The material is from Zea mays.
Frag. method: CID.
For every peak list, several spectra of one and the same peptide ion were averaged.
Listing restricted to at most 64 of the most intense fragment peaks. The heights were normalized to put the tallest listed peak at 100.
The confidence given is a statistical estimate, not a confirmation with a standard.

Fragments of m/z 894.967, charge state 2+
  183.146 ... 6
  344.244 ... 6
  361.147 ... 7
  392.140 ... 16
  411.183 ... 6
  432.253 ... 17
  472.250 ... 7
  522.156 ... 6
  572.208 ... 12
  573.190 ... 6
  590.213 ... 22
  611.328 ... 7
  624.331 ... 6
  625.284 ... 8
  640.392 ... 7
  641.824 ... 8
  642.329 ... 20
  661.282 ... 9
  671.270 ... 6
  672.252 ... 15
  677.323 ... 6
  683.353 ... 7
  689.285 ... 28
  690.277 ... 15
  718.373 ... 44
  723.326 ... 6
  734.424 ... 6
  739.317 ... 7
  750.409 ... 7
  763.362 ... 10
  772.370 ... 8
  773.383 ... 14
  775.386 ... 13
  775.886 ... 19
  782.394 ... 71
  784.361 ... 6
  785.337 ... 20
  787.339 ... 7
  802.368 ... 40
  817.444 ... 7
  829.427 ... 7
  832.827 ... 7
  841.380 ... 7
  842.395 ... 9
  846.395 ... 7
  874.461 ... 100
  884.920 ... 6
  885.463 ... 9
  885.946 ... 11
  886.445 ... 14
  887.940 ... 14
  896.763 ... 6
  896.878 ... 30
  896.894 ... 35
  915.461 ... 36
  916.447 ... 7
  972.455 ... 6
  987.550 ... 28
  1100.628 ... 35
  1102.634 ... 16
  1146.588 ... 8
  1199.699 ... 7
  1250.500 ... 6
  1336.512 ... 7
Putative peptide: C[Carbamidomethyl]TVNDVLIGVTNAGLSR
Estimated confidence: 0.99
Modifications: carbamidomethylation on C1 | Formula: C74H129N23O26S | Intensity explained: 51% | Cleavages seen: 8 of 16 | Order not shown by the fragments: C1-V3, N4-D5, T11-A13, G14-R17
Identified fragments: y9 = 874.461; y7 = 718.373; b7 = 802.368; b8 = 915.461; y11 = 1100.628; b6 = 689.285; y10 = 987.550; b5 = 590.213; b7-NH3 = 785.337; y4 = 432.253; b6-NH3 = 672.252; b6+i = 690.277; precursor-NH3^2 = 886.445; b5-H2O = 572.208; precursor-H2O^2 = 885.946; a6 = 661.282; b3 = 361.147; y8 = 817.444; y12 = 1199.699; b6-H2O = 671.270; b7-H2O = 784.361; b5-NH3 = 573.190